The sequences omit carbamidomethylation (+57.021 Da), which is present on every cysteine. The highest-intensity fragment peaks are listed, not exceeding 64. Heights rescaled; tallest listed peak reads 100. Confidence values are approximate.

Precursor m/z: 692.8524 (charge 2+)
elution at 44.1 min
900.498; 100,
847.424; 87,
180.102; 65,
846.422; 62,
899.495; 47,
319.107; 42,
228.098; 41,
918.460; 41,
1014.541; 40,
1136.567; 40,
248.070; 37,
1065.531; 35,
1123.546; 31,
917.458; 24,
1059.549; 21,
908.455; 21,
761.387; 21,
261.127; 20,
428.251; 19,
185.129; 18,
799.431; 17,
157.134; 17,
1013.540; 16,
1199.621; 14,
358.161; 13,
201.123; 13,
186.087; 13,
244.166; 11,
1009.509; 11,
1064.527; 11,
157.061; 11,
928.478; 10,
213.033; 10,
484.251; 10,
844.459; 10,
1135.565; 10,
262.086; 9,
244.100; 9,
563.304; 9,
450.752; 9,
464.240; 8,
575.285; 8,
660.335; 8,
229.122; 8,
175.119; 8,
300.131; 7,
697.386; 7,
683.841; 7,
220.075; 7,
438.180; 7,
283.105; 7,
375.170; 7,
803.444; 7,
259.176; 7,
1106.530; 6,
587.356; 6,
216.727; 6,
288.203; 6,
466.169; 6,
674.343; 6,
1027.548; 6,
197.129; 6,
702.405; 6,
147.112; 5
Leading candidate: DLEVEPVQQAEK
Probability: 0.90
Calculated mass: 1383.6882 Da; Precursor mass error: +1.5 ppm; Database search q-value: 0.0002; From protein: Rho-associated protein kinase (ROCK1, F1MF50); Position in protein: 1209-1220; Observed mass: 1383.690 Da; Residues the ladder does not order: D1-L2, P6-E11
Peak identities:
900.498; 100 n/a,
847.424; 87 n/a,
180.102; 65 n/a,
846.422; 62 n/a,
899.495; 47 n/a,
319.107; 42 n/a,
228.098; 41 n/a,
918.460; 41 n/a,
1014.541; 40 n/a,
1136.567; 40 n/a,
248.070; 37 n/a,
1065.531; 35 n/a,
1123.546; 31 n/a,
917.458; 24 n/a,
1059.549; 21 n/a,
908.455; 21 n/a,
761.387; 21 n/a,
261.127; 20 n/a,
428.251; 19 n/a,
185.129; 18 n/a,
799.431; 17 y7+,
157.134; 17 n/a,
1013.540; 16 n/a,
1199.621; 14 n/a,
358.161; 13 b3+,
201.123; 13 a2+,
186.087; 13 n/a,
244.166; 11 n/a,
1009.509; 11 n/a,
1064.527; 11 n/a,
157.061; 11 n/a,
928.478; 10 y8+,
213.033; 10 n/a,
484.251; 10 n/a,
844.459; 10 n/a,
1135.565; 10 n/a,
262.086; 9 n/a,
244.100; 9 n/a,
563.304; 9 n/a,
450.752; 9 n/a,
464.240; 8 n/a,
575.285; 8 n/a,
660.335; 8 n/a,
229.122; 8 b2+,
175.119; 8 n/a,
300.131; 7 n/a,
697.386; 7 n/a,
683.841; 7 p-H2O++,
220.075; 7 n/a,
438.180; 7 n/a,
283.105; 7 n/a,
375.170; 7 n/a,
803.444; 7 n/a,
259.176; 7 n/a,
1106.530; 6 n/a,
587.356; 6 n/a,
216.727; 6 n/a,
288.203; 6 n/a,
466.169; 6 n/a,
674.343; 6 n/a,
1027.548; 6 y9+,
197.129; 6 n/a,
702.405; 6 n/a,
147.112; 5 y1+
Probable co-eluting peptide: IM(ox)NTFSVM(ox)PSPK (2+, m/z 692.34): y2+ 244.166, b2+ 261.127, b3+ 375.170, y4+ 428.251, y5+ 575.285, y7+ 761.387, y8+ 908.455, y9+ 1009.509, y10+ 1123.546

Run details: The sample under study is from Bos taurus. Sample conditions: material: testes parenchyma. Digestion of the proteins employed trypsin. The mass spectrometer used was Q Exactive, with HCD as the fragmentation method.